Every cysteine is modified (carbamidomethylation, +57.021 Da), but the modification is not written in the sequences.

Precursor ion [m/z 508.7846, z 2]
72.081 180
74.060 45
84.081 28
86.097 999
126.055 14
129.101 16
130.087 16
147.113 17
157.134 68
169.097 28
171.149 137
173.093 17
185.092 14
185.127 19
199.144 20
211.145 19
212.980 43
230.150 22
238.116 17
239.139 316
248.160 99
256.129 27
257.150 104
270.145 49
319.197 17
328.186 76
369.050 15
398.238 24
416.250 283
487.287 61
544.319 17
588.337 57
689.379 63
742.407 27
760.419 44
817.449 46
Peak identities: 86.097: immonium L/I | 239.139: b2-H2O | 416.250: y4 | 257.150: b2 | 248.160: y2 | 328.186: b3 | 157.134: int. IA-CO | 689.379: y7 | 487.287: y5 | 588.337: y6 | 270.145: int. TAP | 74.060: immonium T | 760.419: y8 | 169.097: int. AP | 84.081: immonium K-NH3 | 742.407: y8-H2O | 398.238: y4-H2O | 230.150: y2-H2O | 185.127: int. IA | 147.113: y1 | 173.093: int. AT | 319.197: y3 | 130.087: y1-NH3 | 129.101: y1-H2O
Top hit: (+42.01)-TIATTAPATK, 99%
Mods: acetylation on the N-terminus
Molecular formula: C44H77N11O16
Theoretical neutral mass: 1015.5550 Da
Error: -0.3 ppm
Share of listed intensity explained: 82%
Bonds covered: 8 of 9
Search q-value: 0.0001
Neutral mass: 1015.555 Da

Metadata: The specimen is from Microbacterium sp. LEw-1055. The sample: strain: Viu22. Cleavage enzyme: trypsin. Instrument = Q Exactive HF.